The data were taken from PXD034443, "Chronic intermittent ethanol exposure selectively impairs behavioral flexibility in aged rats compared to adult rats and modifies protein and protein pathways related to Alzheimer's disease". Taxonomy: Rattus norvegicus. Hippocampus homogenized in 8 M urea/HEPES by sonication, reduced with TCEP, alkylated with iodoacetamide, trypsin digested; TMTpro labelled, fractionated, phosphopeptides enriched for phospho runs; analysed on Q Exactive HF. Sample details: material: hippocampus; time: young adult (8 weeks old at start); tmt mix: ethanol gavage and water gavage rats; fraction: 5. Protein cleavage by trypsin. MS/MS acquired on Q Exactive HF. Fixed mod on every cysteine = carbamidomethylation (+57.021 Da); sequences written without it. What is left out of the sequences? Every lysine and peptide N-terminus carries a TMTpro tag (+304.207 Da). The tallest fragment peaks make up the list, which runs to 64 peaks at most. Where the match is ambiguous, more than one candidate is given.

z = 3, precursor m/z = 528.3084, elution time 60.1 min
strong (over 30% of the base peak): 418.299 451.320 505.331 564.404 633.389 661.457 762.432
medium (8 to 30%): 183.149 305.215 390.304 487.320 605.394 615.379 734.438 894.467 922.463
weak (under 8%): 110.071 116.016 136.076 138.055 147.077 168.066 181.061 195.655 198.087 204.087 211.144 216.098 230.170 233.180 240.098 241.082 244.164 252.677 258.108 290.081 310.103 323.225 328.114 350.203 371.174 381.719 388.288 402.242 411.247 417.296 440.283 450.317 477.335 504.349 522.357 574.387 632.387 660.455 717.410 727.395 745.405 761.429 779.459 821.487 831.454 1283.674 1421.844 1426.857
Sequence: LSQECPIK
Confidence: 99%
Matched intensity: 81%; Source protein: eIF5-mimic protein 1 (Bzw2, Q9WTT7)
Fragment annotation:
183.149 int PI-CO
198.087 int SQ-H2O
211.144 int PI
216.098 int SQ
240.098 int QE-H2O
258.108 int QE
290.081 int EC
305.215 tag ion
371.174 int CPI
390.304 a1
411.247 y4(2+)
418.299 b1
451.320 y1
477.335 a2
487.320 b2-H2O
505.331 b2
564.404 y2
605.394 a3
615.379 b3-H2O
633.389 b3
661.457 y3
734.438 a4
745.405 b4-NH3
762.432 b4
821.487 y4
894.467 a5
922.463 b5